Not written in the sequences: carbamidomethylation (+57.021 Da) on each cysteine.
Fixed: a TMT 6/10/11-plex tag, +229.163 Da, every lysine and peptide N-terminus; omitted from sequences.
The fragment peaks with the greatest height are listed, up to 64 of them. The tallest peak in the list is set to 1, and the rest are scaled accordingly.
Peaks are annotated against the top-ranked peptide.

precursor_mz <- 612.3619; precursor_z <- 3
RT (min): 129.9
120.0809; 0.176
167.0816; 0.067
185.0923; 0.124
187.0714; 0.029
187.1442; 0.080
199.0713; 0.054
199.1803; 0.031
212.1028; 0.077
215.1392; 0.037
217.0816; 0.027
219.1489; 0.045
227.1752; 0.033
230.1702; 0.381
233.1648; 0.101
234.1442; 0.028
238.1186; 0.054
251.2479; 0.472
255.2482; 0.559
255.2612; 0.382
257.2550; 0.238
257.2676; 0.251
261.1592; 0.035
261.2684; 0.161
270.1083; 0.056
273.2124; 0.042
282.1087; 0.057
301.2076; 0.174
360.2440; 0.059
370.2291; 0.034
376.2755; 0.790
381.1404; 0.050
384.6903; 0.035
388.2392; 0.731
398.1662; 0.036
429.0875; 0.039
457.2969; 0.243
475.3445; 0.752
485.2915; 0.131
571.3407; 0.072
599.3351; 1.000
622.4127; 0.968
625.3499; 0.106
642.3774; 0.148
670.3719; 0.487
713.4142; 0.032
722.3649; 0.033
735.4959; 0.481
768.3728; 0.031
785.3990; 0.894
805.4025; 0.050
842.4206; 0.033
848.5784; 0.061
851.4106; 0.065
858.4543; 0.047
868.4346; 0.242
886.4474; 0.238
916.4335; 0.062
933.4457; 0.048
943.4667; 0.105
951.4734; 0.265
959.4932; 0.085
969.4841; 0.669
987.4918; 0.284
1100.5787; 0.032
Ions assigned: y1 376.2755, y2 475.3445, y3 622.4127, y4 735.4959, y5 848.5784, b1 301.2076, b2 388.2392, b3 485.2915, b4 599.3351, b5 670.3719, b6 785.3990, b7 886.4474, b8 987.4918, b9 1100.5787, b2-H2O 370.2291, b6-NH3 768.3728, b7-H2O 868.4346, b8-H2O 969.4841, a1 273.2124, a2 360.2440, a3 457.2969, a4 571.3407, a5 642.3774, a7 858.4543, a8 959.4932, int. SP-H2O 167.0816, int. SP 185.0923, int. AD 187.0714, int. TI-CO 187.1442, int. DT-H2O 199.0713, int. IL-CO 199.1803, int. PN 212.1028, int. TI 215.1392, int. DT 217.0816, int. IL 227.1752, int. LF-CO 233.1648, int. LF 261.1592, int. PNAD 398.1662, imm. F 120.0809, tag ion 230.1702
Likeliest peptide: ASPNADTTILFVK
Reliability: near certain, 99%
Other contenders: none
Mass error: +1.8 ppm
Share of listed intensity explained: 76%
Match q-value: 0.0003
Observed mass: 1834.064 Da
Residues the ladder does not order: none

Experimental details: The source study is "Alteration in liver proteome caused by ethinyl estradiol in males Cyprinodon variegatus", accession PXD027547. Biological source: Cyprinodon variegatus. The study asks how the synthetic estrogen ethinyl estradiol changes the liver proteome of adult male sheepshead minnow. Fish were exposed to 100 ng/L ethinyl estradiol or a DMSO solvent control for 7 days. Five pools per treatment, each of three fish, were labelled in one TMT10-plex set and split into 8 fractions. Conditions of this sample: run type: fraction series; material: liver; sex: male; TMT mix: 5 ethinyl estradiol 100 ng/L pools and 5 solvent control (DMSO) pools; time: 7 days exposure. Protease for the digest: trypsin. Source instrument: LTQ Orbitrap Elite.